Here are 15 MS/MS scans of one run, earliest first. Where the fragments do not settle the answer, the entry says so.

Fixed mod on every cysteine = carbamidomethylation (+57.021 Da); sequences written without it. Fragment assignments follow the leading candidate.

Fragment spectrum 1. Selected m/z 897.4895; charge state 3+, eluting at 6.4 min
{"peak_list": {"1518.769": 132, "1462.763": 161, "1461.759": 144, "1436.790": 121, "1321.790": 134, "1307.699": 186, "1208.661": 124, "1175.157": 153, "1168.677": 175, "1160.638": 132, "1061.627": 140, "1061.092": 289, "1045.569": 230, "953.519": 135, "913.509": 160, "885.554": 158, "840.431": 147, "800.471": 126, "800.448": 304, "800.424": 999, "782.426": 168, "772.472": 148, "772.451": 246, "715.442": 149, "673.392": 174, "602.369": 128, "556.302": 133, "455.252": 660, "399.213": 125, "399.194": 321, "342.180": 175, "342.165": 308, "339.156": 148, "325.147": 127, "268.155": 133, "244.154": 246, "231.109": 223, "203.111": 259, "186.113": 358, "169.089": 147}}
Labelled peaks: 800.424 (y7) | 455.252 (b4) | 1061.092 (y19²⁺) | 1168.677 (y11) | 342.180 (b3) | 782.426 (y7-H2O) | 913.509 (y8) | 1175.157 (y21²⁺) | 556.302 (y5) | 325.147 (b3-NH3)
Best match: NVQIDPLFRPNDIAAIIPFTPNPK [90%]
PTMs: none
Chemical formula: C125H196N32O34
Precursor error: -4.6 ppm
Residues the ladder does not order: N1-Q3, P6-I13, A14-I16, P18-F19, T20-K24

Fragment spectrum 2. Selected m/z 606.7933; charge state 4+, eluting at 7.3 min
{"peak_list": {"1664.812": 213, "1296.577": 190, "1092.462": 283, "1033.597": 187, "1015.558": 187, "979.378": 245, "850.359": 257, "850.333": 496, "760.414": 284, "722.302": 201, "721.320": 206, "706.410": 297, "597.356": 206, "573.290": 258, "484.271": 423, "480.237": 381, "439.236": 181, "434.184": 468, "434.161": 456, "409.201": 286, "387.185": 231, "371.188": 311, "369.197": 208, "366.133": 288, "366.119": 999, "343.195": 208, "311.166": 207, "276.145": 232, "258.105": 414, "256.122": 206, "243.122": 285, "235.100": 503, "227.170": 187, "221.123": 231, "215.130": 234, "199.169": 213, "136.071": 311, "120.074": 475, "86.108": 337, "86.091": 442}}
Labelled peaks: 850.333 (y7) | 484.271 (b5) | 258.105 (b3) | 371.188 (b4) | 760.414 (b7) | 1092.462 (y9) | 979.378 (y8) | 387.185 (y3-H2O) | 343.195 (a4) | 597.356 (b6)
Best match: GAEILIYPSAIGFLEEDSNEEK [90%]
PTMs: none
Chemical formula: C108H166N24O39
Precursor error: -12.5 ppm
Residues the ladder does not order: G1-E3, P8-F13, E16-K22

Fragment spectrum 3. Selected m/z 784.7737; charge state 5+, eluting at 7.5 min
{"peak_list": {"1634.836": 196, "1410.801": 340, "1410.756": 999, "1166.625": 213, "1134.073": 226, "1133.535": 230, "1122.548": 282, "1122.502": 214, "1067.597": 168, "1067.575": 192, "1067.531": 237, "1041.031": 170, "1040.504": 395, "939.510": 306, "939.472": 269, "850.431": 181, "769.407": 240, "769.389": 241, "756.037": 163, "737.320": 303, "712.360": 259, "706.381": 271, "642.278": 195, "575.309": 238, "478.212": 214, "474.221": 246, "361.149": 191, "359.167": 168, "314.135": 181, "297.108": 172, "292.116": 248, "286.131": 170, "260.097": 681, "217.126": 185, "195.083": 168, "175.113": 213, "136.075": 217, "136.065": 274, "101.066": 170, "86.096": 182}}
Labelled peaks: 1410.756 (y13) | 1040.504 (y19²⁺) | 939.510 (y9) | 737.320 (b6) | 712.360 (y6) | 769.389 (y7) | 575.309 (y5) | 1133.535 (y20²⁺) | 136.075 (imm(Y)) | 1166.625 (y11) | 1634.836 (y15) | 1067.575 (y10) | 86.096 (imm(L/I)) | 756.037 (y20³⁺)
Best match: MQVSQYLYQNAQSIWGDCISHPFVQGIGHGTLER [90%]
PTMs: only the fixed ones
Chemical formula: C173H259N49O52S2
Precursor error: -6.3 ppm
Residues the ladder does not order: M1-Y6, L7-I14, G16-I19, S20-H21, P22-F23, G26-I27, G30-R34

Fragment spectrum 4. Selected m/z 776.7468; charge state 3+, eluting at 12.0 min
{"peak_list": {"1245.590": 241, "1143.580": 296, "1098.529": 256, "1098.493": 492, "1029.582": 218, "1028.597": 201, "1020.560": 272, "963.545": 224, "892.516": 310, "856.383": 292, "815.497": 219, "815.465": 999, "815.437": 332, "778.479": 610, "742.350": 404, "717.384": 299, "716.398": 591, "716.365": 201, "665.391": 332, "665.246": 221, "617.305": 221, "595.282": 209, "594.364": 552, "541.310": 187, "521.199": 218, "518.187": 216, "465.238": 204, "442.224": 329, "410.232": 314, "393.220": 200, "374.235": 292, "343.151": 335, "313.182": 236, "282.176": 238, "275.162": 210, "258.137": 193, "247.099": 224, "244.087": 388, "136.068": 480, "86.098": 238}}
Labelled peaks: nothing assigned
Best match: no reliable match

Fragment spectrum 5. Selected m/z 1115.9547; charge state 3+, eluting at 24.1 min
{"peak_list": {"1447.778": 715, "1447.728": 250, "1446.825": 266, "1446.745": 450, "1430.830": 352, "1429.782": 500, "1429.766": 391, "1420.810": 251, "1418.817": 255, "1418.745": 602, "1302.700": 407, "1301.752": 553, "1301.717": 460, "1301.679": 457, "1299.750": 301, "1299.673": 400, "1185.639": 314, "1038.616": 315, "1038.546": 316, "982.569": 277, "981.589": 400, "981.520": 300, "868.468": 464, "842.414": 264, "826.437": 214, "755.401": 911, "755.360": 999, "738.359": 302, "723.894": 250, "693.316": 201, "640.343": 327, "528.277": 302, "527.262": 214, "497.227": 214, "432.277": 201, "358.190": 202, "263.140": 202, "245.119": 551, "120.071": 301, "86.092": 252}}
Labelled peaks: 755.360 (b7) | 1418.745 (a13) | 1429.782 (y15) | 868.468 (b8) | 1301.717 (y14) | 1446.745 (b13) | 1299.673 (b12) | 640.343 (b6) | 1038.546 (b10) | 1185.639 (b11) | 738.359 (b7-NH3) | 527.262 (b5) | 432.277 (y4)
Best match: NRANALDLIGFNFPFIIKPNSAGSSLGVSVVK [90%]
PTMs: none
Chemical formula: C153H245N41O43
Precursor error: +5.3 ppm
Protein match: D-alanine--D-alanine ligase (ddl, A0AB37V203)
Residues the ladder does not order: N1-A5, I9-G10, P14-I17, P19-V28, S29-K32

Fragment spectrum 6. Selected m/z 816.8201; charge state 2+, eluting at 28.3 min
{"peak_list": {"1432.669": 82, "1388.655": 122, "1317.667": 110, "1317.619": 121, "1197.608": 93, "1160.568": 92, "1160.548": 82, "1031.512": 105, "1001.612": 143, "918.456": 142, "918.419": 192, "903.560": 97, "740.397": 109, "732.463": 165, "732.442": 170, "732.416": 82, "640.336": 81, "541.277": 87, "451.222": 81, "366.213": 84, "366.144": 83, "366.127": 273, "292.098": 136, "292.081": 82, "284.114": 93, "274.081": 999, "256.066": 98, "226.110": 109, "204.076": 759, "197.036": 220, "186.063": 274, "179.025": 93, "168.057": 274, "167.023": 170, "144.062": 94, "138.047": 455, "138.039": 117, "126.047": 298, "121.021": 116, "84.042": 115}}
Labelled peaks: nothing assigned
Best match: unidentified

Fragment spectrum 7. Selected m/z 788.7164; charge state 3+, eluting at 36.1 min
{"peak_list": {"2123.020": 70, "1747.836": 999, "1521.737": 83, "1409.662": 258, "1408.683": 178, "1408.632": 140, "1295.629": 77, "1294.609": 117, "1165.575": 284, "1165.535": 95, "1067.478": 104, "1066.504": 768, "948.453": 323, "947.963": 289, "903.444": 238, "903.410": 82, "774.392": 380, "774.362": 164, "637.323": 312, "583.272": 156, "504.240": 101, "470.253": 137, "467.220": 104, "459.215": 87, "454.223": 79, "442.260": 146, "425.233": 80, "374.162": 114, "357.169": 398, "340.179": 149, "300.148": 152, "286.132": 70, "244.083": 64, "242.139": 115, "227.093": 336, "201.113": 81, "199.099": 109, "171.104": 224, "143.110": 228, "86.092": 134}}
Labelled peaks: nothing assigned
Best match: no confident match

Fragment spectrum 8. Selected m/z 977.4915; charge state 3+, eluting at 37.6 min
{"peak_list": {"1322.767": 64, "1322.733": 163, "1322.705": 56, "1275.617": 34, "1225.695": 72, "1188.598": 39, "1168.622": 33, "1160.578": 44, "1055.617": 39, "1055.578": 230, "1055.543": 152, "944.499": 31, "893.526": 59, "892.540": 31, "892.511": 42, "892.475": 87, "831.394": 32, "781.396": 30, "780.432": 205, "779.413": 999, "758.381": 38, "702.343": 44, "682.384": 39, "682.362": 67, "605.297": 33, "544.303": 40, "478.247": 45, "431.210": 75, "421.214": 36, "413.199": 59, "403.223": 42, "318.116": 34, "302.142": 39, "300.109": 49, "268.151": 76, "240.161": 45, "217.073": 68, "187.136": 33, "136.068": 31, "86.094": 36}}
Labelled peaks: nothing assigned
Best match: unidentified

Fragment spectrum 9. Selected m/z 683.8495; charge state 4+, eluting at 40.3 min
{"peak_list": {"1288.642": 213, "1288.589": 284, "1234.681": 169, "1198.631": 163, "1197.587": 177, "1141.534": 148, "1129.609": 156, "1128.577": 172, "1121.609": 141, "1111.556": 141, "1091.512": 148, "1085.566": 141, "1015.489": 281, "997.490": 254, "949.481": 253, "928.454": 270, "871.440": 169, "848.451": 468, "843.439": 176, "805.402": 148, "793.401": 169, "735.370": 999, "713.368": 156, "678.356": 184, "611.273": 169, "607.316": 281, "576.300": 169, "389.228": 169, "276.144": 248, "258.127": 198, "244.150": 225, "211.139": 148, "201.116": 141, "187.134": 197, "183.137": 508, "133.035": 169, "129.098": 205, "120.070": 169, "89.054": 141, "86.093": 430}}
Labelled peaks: 735.370 (y7) | 848.451 (y8) | 1288.589 (b12) | 607.316 (y5) | 1015.489 (b10) | 928.454 (b9) | 997.490 (b10-H2O) | 678.356 (y6) | 843.439 (y24³⁺) | 1128.577 (b11) | 871.440 (b8) | 1234.681 (y12) | 1121.609 (y11)
Best match: FGLSDHTIGSLCPILATTLGASMIEK [90%]
PTMs: only the fixed ones
Chemical formula: C120H198N30O38S2
Precursor error: -8.6 ppm
Protein match: Pseudaminic acid synthase (pseI, O24980)
Residues the ladder does not order: F1-G2, L3-I8, P13-I14, A16-T18, S22-K26

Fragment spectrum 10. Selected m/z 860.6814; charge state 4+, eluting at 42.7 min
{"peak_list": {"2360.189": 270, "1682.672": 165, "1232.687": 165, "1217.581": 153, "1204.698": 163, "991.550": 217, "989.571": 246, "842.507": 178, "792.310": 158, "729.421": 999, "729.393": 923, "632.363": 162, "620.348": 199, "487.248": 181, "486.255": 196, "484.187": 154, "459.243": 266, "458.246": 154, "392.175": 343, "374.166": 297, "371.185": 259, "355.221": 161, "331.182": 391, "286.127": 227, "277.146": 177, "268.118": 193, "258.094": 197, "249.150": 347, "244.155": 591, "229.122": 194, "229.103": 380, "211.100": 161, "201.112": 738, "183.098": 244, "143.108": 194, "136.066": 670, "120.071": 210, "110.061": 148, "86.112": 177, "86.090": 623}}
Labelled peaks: 729.421 (y7) | 392.175 (b3) | 374.166 (b3-H2O) | 989.571 (y9) | 229.122 (b2) | 487.248 (b4-H2O) | 842.507 (y8) | 632.363 (y6) | 1217.581 (b23-NH3²⁺)
Best match: EVYIAGILQHIEEAGIHSGDSACFIPSTLSPK [60%]

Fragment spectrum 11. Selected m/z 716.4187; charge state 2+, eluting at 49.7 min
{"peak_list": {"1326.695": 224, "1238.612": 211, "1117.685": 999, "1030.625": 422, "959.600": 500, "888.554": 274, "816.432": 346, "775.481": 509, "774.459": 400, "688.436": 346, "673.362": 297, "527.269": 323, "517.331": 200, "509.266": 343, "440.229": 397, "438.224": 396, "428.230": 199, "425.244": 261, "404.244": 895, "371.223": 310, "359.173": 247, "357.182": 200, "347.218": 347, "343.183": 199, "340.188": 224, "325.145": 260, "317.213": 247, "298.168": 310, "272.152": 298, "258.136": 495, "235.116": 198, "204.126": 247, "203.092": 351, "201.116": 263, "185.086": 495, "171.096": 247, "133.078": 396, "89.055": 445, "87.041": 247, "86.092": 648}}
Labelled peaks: nothing assigned
Best match: no peptide assigned

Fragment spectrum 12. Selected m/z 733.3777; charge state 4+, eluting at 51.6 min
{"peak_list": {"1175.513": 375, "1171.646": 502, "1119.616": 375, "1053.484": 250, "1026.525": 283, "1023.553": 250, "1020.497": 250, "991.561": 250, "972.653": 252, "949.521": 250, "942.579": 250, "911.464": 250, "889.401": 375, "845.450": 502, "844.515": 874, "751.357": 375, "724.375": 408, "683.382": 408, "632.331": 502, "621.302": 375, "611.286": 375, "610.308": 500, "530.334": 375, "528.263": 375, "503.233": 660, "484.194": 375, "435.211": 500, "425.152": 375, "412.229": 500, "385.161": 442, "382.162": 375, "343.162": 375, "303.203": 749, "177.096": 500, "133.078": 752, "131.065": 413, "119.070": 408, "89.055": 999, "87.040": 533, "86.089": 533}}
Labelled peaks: nothing assigned
Best match: unknown

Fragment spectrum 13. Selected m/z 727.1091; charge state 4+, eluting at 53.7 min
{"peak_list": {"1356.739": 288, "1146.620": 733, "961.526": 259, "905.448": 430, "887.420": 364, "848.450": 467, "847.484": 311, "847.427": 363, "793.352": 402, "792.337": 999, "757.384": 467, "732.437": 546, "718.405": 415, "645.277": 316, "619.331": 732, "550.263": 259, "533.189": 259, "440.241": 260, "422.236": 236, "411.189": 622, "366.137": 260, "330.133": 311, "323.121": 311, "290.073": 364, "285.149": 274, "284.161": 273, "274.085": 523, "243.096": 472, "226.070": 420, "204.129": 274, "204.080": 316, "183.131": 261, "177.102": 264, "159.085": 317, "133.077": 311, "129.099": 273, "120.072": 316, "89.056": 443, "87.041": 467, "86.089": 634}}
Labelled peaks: 792.337 (b7) | 1146.620 (y10) | 619.331 (y6) | 411.189 (b4-H2O) | 905.448 (b8) | 718.405 (y7) | 887.420 (b8-H2O) | 330.133 (b3) | 1356.739 (y12) | 204.129 (y2)
Best match: NQSVAYEILCENQPLWIEVSTNLGK [90%]
PTMs: only the fixed ones
Chemical formula: C128H201N33O42S
Precursor error: -8.8 ppm
Residues the ladder does not order: N1-S3, V4-E7, L9-Q13, P14-L15, W16-E18, S20-L23, G24-K25

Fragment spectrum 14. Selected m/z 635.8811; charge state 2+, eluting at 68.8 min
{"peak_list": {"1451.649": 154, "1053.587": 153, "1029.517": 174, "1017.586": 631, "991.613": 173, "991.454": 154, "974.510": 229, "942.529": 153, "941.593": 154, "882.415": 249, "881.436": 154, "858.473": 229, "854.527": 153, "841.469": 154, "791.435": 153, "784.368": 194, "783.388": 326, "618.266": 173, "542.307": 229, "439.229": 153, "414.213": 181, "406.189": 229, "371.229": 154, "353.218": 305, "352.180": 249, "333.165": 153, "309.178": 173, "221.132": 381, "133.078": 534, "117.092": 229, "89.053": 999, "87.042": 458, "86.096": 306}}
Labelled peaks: nothing assigned
Best match: unidentified

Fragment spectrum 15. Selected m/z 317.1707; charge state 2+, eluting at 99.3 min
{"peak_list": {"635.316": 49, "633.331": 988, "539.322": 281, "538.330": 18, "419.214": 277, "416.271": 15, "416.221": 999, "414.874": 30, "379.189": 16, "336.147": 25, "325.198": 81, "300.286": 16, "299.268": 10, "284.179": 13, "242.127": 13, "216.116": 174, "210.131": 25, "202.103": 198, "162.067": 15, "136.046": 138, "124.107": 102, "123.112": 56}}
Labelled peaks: nothing assigned
Best match: none found

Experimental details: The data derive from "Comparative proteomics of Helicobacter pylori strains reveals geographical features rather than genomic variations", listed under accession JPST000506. Recorded for this sample: organism: Helicobacter pylori. Proteins were subjected to digestion with trypsin.